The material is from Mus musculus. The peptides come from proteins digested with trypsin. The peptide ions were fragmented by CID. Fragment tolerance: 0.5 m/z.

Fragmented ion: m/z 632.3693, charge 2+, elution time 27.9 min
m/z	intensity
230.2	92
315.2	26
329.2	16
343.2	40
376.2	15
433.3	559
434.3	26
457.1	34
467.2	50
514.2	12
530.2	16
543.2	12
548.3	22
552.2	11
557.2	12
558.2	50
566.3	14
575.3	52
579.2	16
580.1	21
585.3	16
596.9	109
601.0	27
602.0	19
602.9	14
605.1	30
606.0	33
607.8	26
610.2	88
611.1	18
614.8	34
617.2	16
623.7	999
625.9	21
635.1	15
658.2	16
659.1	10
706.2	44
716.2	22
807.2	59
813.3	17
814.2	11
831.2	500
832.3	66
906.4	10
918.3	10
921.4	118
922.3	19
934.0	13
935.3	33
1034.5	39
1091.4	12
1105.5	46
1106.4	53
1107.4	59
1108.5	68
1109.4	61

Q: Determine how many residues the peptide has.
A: Residue count: 8.

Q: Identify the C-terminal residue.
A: Lysine (K).

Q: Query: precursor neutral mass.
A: Neutral mass: 1262.724 Da; formula: (m/z − 1.00728) × 2.

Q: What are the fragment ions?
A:
  433.3 y2+
  548.3 y3+
  706.2 y5+
  807.2 y6+
  921.4 y7+
  343.2 b1+
  457.1 b2+
  558.2 b3+
  716.2 b5+
  831.2 b6+
  315.2 a1+
  434.3 y2+ isotope
  832.3 b6+ isotope
  922.3 y7+ isotope

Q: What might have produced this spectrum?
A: [+229.1629]-INTASDGK[+229.1629], high

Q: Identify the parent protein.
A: Tyrosine-protein kinase ABL1 (Abl1, P00520), residues 176 to 183.

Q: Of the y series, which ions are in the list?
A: y2, y3, y5, y6 and y7.

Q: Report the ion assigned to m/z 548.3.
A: m/z: 548.3 | Ion: y3+ | Description: the last 3 residues (DGK), charge 1+

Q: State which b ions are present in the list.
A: b1, b2, b3, b5 and b6.